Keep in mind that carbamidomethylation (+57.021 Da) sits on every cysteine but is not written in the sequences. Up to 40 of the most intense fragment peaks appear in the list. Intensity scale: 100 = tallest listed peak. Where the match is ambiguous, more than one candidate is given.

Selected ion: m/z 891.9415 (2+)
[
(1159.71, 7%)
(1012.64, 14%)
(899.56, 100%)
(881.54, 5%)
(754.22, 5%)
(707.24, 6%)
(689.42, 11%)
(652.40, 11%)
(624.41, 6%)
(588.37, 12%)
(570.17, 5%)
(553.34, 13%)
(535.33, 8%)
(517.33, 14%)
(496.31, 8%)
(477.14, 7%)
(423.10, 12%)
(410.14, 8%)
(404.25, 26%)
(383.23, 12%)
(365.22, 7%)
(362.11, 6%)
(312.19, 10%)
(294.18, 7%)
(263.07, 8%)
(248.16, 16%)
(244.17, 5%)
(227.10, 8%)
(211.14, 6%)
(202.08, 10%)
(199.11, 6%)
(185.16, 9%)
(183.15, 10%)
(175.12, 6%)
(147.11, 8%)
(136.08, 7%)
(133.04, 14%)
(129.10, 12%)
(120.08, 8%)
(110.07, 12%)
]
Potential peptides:
1. NSCDM[Oxidation]FIPLTALGVTK (99%)
Monoisotopic mass: 1781.8692 Da
Explained intensity: 82%
Bonds covered: 12 of 15
Precursor neutral mass: 1781.868 Da
Order taken from the database: N1-S2, P8-L9, G13-V14
Peak labels:
| m/z | ion |
|---|---|
| 147.11 | y1 +K |
| 248.16 | y2 +T |
| 404.25 | y4 +GV |
| 517.33 | y5 +L |
| 588.37 | y6 +A |
| 689.42 | y7 +T |
| 899.56 | y9 +PL |
| 1012.64 | y10 +I |
| 1159.71 | y11 +F |
| 202.08 | b2 +NS |
| 362.11 | b3 +C |
| 477.14 | b4 +D |
| 129.10 | y1-H2O |
| 881.54 | y9-H2O |
| 707.24 | b6-CH4SO |
| 754.22 | b6-NH3 |
| 183.15 | IP-CO internal |
| 211.14 | IP internal |
| 263.07 | DM[Oxidation] internal |
| 294.18 | PLT-H2O internal |
| 312.19 | PLT internal |
| 383.23 | PLTA internal |
| 410.14 | DM[Oxidation]F internal |
| 423.10 | CDM[Oxidation] internal |
| 496.31 | PLTAL internal |
| 553.34 | PLTALG internal |
| 570.17 | CDM[Oxidation]F internal |
| 120.08 | F immonium |
| 133.04 | C(cam) immonium |

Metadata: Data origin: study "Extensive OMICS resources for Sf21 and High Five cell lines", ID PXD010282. Species in the dataset: Spodoptera frugiperda and Trichoplusia ni. Sample details: strain: Sf21; material: cells; extract: tryptic peptides, high pH reversed-phase prefractionated; method: MaxQuant Andromeda peak list, HCD FTMS. The digestion used trypsin. Multiply charged fragments may be listed at their singly charged m/z, since the data were charge-deconvoluted.